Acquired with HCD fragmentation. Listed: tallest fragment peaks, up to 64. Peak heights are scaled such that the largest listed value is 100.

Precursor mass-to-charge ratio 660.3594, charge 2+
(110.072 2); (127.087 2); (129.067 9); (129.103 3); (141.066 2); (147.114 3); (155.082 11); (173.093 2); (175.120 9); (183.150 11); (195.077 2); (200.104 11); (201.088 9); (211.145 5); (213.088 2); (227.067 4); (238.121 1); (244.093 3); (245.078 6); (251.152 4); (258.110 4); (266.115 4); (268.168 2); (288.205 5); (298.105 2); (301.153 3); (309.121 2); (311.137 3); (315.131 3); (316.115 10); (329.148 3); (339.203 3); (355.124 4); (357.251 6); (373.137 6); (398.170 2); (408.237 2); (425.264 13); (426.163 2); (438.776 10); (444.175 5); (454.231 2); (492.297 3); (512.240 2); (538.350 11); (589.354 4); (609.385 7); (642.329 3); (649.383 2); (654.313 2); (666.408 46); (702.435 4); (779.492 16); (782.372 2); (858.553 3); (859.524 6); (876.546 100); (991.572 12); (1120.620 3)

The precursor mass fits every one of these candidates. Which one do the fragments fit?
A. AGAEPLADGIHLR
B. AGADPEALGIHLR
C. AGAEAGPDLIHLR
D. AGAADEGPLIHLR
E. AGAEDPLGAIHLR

Best fit: E
Matched b and y ions per candidate: 10 for A, 10 for B, 10 for C, 8 for D and 17 for E.

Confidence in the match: 99%
Fragment ions:
m/z 175.120: y1
m/z 288.205: y2
m/z 425.264: y3
m/z 538.350: y4
m/z 609.385: y5
m/z 666.408: y6
m/z 779.492: y7
m/z 876.546: y8
m/z 438.776: y8++
m/z 991.572: y9
m/z 1120.620: y10
m/z 129.067: b2
m/z 200.104: b3
m/z 329.148: b4
m/z 444.175: b5
m/z 654.313: b7
m/z 782.372: b9
m/z 408.237: y3-NH3
m/z 649.383: y6-NH3
m/z 859.524: y8-NH3
m/z 311.137: b4-H2O
m/z 426.163: b5-H2O
m/z 301.153: a4
m/z 173.093: internal-AE-CO
m/z 183.150: internal-PL-CO
m/z 201.088: internal-AE
m/z 211.145: internal-PL
m/z 213.088: internal-DP
m/z 227.067: internal-ED-H2O
m/z 245.078: internal-ED
m/z 251.152: internal-IH
m/z 258.110: internal-GAE
m/z 268.168: internal-PLG
m/z 298.105: internal-AED-H2O
m/z 316.115: internal-AED
m/z 339.203: internal-PLGA
m/z 373.137: internal-GAED
m/z 110.072: H immonium